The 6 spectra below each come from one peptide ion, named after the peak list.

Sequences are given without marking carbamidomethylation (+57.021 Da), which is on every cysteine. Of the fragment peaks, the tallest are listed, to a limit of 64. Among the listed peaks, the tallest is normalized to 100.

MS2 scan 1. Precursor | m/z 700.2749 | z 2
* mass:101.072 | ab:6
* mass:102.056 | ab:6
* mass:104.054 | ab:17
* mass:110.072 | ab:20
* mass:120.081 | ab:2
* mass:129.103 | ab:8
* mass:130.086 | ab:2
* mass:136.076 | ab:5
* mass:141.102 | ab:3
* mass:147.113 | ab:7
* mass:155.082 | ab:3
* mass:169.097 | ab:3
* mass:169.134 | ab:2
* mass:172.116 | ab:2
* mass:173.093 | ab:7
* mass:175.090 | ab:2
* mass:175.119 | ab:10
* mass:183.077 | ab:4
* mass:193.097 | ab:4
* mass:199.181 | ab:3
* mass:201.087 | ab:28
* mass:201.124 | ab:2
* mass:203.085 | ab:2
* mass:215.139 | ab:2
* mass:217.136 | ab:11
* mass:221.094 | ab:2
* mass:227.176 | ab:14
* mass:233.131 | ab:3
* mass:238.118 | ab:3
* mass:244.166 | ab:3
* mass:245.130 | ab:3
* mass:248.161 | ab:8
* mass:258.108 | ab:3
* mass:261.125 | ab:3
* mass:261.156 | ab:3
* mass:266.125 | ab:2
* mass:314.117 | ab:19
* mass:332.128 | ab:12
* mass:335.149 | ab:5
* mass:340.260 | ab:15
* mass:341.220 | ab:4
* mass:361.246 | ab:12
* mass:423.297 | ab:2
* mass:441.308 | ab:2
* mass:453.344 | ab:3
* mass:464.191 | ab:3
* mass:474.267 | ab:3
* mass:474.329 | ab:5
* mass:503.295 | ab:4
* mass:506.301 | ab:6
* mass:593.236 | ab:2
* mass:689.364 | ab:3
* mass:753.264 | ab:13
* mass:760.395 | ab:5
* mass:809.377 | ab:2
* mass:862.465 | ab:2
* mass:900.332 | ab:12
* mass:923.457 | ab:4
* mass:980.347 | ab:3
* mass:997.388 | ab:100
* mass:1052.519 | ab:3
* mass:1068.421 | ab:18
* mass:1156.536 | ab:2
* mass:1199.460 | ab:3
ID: EAMAPFCEECR [99%]
Formula: C56H86N16O20S3; Calculated monoisotopic mass: 1398.5366 Da; Error: -1.0 ppm; Matched intensity: 58%; Observed mass: 1398.535 Da
Ions assigned: 997.388 -> y7+ | 201.087 -> b2+ | 314.117 -> b3-H2O+ | 1068.421 -> y8+ | 104.054 -> imm M | 753.264 -> y5+ | 900.332 -> y6+ | 332.128 -> b3+ | 175.119 -> y1+ | 173.093 -> a2+ | 102.056 -> a1+ | 335.149 -> y2+ | 183.077 -> b2-H2O+ | 245.130 -> internal PF | 464.191 -> y3+ | 1199.460 -> y9+ | 141.102 -> internal AP-CO | 169.097 -> internal AP | 980.347 -> y7-NH3+ | 120.081 -> imm F | 593.236 -> y4+ | 203.085 -> internal AM | 175.090 -> internal AM-CO

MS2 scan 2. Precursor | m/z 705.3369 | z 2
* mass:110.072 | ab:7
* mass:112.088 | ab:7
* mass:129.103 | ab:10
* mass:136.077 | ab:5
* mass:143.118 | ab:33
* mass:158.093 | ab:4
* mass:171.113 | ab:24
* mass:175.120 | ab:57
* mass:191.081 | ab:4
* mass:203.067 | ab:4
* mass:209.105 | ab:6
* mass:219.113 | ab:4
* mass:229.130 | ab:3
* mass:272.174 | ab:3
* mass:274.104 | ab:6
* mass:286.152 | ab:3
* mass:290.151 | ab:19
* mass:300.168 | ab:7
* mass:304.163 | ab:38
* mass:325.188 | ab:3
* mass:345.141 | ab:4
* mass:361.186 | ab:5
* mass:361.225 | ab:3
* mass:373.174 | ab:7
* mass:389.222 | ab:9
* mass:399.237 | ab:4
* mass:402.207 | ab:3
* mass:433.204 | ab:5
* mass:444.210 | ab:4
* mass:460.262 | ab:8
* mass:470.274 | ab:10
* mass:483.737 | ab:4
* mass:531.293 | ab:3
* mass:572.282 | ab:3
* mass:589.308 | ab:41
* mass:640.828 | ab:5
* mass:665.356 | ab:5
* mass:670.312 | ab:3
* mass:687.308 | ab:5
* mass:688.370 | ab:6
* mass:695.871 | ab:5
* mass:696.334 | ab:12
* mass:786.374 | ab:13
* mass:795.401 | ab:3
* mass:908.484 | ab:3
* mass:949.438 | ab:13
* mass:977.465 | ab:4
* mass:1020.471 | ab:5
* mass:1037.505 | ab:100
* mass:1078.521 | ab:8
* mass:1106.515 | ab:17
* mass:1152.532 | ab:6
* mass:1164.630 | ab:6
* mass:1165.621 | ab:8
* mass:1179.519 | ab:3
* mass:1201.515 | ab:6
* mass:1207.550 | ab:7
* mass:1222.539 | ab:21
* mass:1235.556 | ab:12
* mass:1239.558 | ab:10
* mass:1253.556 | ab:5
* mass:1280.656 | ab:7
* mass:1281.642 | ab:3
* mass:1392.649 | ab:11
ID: AVSDAYVDREER [99%]
Formula: C58H92N18O23; Calculated monoisotopic mass: 1408.6583 Da; Error: +0.7 ppm; Matched intensity: 70%; Observed mass: 1408.659 Da
Ions assigned: 1037.505 -> y8+ | 175.120 -> y1+ | 589.308 -> y4+ | 304.163 -> y2+ | 143.118 -> a2+ | 171.113 -> b2+ | 1222.539 -> y10-NH3+ | 1106.515 -> b10+ | 949.438 -> y7-NH3+ | 786.374 -> y6-NH3+ | 1235.556 -> b11+ | 696.334 -> precursor-H2O++ | 1239.558 -> y10+ | 1078.521 -> a10+ | 112.088 -> imm R-NH3 | 373.174 -> b4+ | 1152.532 -> y9+ | 274.104 -> internal SDA | 1020.471 -> y8-NH3+ | 136.077 -> imm Y | 433.204 -> y3+ | 687.308 -> y5-NH3+ | 444.210 -> b5+ | 158.093 -> y1-NH3+ | 483.737 -> y7++ | 977.465 -> b9+ | 203.067 -> internal SD | 572.282 -> y4-NH3+ | 402.207 -> y6++ | 286.152 -> y2-H2O+

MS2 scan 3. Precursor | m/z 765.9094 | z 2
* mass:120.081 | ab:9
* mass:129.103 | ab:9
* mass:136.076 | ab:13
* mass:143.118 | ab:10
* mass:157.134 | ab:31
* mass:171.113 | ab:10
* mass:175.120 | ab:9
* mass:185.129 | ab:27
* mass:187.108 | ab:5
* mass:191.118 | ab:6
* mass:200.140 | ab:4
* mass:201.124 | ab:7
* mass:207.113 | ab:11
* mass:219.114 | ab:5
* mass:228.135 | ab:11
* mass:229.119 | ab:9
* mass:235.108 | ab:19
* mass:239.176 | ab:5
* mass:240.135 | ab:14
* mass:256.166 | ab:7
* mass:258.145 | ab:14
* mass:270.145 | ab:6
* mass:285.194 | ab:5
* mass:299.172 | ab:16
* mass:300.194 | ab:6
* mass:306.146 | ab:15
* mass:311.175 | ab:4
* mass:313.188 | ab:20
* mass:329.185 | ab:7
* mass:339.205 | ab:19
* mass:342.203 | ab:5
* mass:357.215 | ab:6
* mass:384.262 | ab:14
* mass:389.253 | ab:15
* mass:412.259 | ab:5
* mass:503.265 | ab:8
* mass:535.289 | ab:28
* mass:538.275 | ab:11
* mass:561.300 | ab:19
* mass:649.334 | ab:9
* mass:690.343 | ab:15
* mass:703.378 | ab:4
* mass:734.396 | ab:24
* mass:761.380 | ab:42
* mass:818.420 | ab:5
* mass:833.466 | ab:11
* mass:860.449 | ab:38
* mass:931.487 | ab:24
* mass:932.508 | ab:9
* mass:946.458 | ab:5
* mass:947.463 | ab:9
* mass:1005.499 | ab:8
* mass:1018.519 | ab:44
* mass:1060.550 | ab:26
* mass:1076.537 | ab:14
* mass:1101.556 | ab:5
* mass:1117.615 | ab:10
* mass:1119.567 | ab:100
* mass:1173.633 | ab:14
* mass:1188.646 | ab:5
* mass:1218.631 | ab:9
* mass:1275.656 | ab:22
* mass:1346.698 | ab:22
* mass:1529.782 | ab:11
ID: AIAGVTSAVAEGDLTR [99%]
Formula: C64H111N19O24; Calculated monoisotopic mass: 1529.8049 Da; Error: -0.4 ppm; Matched intensity: 60%; Observed mass: 1529.804 Da
Ions assigned: 1119.567 -> y11+ | 1018.519 -> y10+ | 761.380 -> y7+ | 860.449 -> y8+ | 157.134 -> a2+ | 185.129 -> b2+ | 931.487 -> y9+ | 1275.656 -> y13+ | 1346.698 -> y14+ | 313.188 -> b4+ | 561.300 -> y5+ | 389.253 -> y3+ | 690.343 -> y6+ | 240.135 -> internal GVT-H2O | 384.262 -> a5+ | 258.145 -> internal GVT | 228.135 -> internal AGV | 171.113 -> internal AV | 143.118 -> internal AV-CO | 1218.631 -> y12+ | 175.120 -> y1+ | 229.119 -> internal DL | 329.185 -> internal AGVT | 256.166 -> b3+ | 201.124 -> internal VT | 412.259 -> b5+ | 1101.556 -> y11-H2O+ | 285.194 -> a4+

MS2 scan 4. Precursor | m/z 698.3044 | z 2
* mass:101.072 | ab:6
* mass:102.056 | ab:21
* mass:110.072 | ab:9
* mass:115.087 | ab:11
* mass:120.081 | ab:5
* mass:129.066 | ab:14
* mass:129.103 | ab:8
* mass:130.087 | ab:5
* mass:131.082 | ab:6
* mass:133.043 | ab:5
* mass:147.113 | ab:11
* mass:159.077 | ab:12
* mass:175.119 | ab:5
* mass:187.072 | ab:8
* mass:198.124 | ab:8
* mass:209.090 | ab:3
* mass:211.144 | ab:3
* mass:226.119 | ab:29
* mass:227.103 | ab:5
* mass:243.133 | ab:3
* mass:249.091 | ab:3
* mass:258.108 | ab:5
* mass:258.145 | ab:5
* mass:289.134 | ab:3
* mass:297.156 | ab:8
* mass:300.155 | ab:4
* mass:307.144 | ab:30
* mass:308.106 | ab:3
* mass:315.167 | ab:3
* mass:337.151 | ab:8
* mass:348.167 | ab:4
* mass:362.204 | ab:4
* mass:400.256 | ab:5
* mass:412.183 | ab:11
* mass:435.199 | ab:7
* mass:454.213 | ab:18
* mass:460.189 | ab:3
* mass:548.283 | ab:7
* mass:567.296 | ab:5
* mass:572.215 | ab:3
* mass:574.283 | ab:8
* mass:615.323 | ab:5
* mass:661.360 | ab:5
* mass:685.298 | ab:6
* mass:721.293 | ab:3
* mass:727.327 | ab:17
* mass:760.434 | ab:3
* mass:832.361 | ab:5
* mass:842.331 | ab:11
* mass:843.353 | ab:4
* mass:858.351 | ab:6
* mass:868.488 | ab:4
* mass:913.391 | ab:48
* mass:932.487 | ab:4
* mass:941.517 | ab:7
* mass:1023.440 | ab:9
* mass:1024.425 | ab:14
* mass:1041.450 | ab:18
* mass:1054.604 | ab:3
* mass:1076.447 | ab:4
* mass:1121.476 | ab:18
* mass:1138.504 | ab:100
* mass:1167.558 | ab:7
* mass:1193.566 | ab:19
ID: AGEPQADCLFCK [99%]
Formula: C58H90N16O20S2; Calculated monoisotopic mass: 1394.5959 Da; Error: -1.2 ppm; Matched intensity: 72%; Observed mass: 1394.594 Da
Ions assigned: 1138.504 -> y9+ | 913.391 -> y7+ | 307.144 -> y2+ | 226.119 -> internal PQ | 102.056 -> imm E | 454.213 -> y3+ | 1121.476 -> y9-NH3+ | 1041.450 -> y8+ | 727.327 -> y5+ | 129.066 -> b2+ | 1024.425 -> y8-NH3+ | 159.077 -> internal GE-CO | 412.183 -> internal GEPQ | 147.113 -> y1+ | 1023.440 -> y8-H2O+ | 297.156 -> internal PQA | 187.072 -> internal GE | 198.124 -> internal PQ-CO | 337.151 -> b4-H2O+ | 129.103 -> y1-H2O+ | 101.072 -> a2+ | 685.298 -> internal PQADCL | 567.296 -> y4+ | 258.108 -> b3+ | 120.081 -> imm F | 130.087 -> y1-NH3+ | 227.103 -> internal EP | 133.043 -> imm C(cam) | 572.215 -> internal PQADC | 308.106 -> internal FC | 460.189 -> internal ADCL | 289.134 -> y2-H2O+

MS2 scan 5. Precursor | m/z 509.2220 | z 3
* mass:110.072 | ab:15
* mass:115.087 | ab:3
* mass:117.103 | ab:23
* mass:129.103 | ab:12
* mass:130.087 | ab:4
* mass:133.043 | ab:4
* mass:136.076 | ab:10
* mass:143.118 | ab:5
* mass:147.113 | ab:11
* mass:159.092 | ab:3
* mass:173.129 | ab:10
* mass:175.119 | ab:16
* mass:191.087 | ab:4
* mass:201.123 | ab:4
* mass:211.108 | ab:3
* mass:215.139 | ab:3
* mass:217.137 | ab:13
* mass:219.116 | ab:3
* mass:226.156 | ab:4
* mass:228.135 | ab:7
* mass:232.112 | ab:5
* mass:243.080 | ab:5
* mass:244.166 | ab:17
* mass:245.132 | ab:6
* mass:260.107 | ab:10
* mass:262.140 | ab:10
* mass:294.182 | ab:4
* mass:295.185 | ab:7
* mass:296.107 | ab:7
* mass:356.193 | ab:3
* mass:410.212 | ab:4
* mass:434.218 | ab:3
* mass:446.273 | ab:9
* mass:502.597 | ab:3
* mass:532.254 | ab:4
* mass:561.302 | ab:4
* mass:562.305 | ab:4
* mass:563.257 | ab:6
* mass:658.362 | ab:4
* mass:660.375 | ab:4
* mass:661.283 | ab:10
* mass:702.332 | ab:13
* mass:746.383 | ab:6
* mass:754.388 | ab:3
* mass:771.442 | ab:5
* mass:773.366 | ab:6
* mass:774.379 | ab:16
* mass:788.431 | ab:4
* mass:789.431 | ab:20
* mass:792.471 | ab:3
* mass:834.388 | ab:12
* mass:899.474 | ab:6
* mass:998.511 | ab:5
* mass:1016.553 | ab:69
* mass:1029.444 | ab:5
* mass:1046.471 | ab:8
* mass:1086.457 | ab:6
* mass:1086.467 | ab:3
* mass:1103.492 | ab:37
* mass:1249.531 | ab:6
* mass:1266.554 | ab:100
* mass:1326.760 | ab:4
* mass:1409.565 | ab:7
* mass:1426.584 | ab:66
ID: VCYGPDRDECVR [99%]
Formula: C61H96N20O22S2; Calculated monoisotopic mass: 1524.6449 Da; Error: -0.5 ppm; Matched intensity: 43%; Observed mass: 1524.644 Da
Ions assigned: 1266.554 -> y10+ | 1426.584 -> y11+ | 1103.492 -> y9+ | 175.119 -> y1+ | 834.388 -> y6+ | 136.076 -> imm Y | 260.107 -> b2+ | 1046.471 -> y8+ | 1409.565 -> y11-NH3+ | 563.257 -> y4+ | 1249.531 -> y10-NH3+ | 1029.444 -> y8-NH3+ | 232.112 -> a2+ | 133.043 -> imm C(cam) | 1086.467 -> y9-NH3+ | 434.218 -> y3+

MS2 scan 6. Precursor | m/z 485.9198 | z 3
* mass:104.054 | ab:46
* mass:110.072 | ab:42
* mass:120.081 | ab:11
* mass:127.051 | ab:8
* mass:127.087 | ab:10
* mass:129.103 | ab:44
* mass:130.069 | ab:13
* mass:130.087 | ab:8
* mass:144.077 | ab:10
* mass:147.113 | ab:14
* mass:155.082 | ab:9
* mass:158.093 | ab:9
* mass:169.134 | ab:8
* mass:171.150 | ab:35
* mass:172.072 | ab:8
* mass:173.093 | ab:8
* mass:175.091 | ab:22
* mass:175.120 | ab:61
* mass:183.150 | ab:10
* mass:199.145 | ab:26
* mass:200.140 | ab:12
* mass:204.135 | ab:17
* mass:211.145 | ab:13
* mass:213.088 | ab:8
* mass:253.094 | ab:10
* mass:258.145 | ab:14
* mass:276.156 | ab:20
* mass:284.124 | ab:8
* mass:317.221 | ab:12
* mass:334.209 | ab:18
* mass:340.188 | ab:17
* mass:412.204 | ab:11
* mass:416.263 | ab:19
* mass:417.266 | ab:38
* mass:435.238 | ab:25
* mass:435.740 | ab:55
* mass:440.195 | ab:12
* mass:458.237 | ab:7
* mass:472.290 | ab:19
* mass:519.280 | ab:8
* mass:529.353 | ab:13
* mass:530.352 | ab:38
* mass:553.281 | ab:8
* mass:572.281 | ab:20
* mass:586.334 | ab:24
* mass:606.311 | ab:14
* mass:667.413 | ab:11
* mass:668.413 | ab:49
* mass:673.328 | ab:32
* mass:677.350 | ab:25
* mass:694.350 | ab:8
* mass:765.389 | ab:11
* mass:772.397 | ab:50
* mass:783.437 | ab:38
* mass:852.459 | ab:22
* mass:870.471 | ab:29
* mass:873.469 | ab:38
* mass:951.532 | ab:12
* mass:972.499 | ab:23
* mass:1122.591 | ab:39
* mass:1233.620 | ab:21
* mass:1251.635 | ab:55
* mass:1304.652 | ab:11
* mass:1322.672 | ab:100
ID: NGPDAKPVASSDIGK [90%]
Formula: C61H102N18O23; Calculated monoisotopic mass: 1454.7365 Da; Error: +0.7 ppm; Matched intensity: 14%; Observed mass: 1454.738 Da
Ions assigned: 129.103 -> y1-H2O+ | 873.469 -> y9+ | 677.350 -> y7+ | 204.135 -> y2+ | 606.311 -> y6+ | 147.113 -> y1+ | 317.221 -> y3+ | 144.077 -> a2+ | 519.280 -> y5+ | 172.072 -> b2+ | 130.087 -> y1-NH3+

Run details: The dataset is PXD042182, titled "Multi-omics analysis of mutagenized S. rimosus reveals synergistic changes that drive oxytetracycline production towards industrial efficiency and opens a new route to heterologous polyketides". The sample was taken from Streptomyces rimosus subsp. rimosus. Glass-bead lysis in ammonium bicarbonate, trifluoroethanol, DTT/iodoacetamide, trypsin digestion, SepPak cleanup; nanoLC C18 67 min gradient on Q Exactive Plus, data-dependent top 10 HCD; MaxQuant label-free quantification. The sample was digested using trypsin. Fragments with a clear isotope pattern were recalculated as singly charged ions.